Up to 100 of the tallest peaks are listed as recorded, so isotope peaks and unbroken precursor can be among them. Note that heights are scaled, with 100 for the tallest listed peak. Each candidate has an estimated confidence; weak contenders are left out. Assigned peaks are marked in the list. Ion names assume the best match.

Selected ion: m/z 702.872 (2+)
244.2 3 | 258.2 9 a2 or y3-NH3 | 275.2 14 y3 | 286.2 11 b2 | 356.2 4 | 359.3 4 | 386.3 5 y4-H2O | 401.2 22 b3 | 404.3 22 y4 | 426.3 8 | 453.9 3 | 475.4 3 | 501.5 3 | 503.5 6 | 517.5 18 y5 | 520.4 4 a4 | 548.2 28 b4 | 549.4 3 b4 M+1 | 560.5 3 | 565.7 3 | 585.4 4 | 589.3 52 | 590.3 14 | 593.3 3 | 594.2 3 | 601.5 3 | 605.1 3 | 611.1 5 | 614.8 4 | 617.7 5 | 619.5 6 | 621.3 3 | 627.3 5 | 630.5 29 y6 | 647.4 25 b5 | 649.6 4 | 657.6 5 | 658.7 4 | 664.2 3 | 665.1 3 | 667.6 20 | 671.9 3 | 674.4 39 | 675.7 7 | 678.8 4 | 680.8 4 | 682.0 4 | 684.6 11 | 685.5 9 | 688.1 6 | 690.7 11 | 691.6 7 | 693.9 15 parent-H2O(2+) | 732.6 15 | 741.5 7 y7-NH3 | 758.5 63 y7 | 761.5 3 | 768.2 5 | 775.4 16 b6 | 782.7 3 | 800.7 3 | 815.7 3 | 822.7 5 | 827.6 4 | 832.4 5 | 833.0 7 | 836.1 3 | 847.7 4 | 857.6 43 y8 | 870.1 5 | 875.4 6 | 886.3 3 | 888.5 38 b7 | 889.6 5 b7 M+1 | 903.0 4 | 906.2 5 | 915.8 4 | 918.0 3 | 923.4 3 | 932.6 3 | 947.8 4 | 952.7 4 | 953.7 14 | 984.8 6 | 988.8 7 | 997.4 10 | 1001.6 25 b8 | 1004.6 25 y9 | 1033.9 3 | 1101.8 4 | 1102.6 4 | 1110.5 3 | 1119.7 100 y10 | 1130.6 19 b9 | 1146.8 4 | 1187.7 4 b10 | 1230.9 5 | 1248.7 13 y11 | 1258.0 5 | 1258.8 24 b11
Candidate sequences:
  [+57.0215]-VEDFVQLLEGAK (fairly confident)
Mods: carbamidomethylation on the N-terminus
Formula: C63H101N15O21
Intensity explained: 56%
Source protein: Triosephosphate isomerase (tpiA, A6QF83)
Protein positions: 242-253
Organism: Staphylococcus aureus
Measured neutral mass: 1403.729 Da
Order not shown by the fragments: none

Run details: Sample: Staphylococcus aureus subsp. aureus str. Newman. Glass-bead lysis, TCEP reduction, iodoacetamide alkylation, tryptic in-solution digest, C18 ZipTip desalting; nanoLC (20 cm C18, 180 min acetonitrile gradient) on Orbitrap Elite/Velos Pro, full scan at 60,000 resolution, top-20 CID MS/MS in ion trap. Sample details: strain: Newman; material: cells; medium: chemically defined medium without methionine; treatment: methionine addition after methionine deprivation; dose: 10 mM methionine; time: 240 min after methionine addition; method: Orbitrap Elite, label-free. Proteins were digested with trypsin. The spectra were recorded with CID fragmentation. Fragments were measured at unit resolution, so match them within 0.5 m/z.